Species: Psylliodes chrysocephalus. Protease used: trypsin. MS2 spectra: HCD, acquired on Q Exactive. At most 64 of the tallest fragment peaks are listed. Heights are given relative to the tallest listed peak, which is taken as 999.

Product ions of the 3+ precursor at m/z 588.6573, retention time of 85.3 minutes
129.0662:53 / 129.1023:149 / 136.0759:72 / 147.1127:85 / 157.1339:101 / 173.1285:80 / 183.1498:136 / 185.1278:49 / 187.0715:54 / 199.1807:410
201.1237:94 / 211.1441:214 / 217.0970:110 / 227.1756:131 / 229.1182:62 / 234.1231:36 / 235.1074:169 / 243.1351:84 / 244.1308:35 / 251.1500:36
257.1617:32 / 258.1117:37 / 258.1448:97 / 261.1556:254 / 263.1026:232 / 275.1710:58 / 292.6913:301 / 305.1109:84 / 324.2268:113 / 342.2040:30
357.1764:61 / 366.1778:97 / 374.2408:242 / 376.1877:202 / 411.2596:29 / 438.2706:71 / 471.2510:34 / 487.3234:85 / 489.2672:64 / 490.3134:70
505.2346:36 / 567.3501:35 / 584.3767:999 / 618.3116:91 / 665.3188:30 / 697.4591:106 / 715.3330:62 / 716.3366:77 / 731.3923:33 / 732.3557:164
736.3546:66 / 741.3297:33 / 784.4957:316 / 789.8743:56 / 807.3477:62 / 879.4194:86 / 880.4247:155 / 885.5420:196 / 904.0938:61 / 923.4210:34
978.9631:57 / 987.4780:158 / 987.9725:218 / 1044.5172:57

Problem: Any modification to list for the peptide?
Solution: No, nothing to report.

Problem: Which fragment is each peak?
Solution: y1-H2O (129.1023), y1 (147.1127), SL-CO internal (173.1285), LP-CO internal (183.1498), IL-CO internal (199.1807), SL internal (201.1237), LP internal (211.1441), IL internal (227.1756), DI internal (229.1182), a2 (235.1074), LE internal (243.1351), y2-NH3 (244.1308), y2 (261.1556), b2 (263.1026), y5++ (292.6913), LPL internal (324.2268), DIL internal (342.2040), LEN internal (357.1764), y3 (374.2408), b3 (376.1877), SLPL internal (411.2596), PLLN internal (438.2706), y4 (487.3234), b4 (489.2672), y5-NH3 (567.3501), y5 (584.3767), b5 (618.3116), y6 (697.4591), b6-NH3 (715.3330), b6 (732.3557), y7 (784.4957), b7 (879.4194), y8 (885.5420)

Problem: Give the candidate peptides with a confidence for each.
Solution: FDILENFTSLPLLNK
Estimated probability: 0.99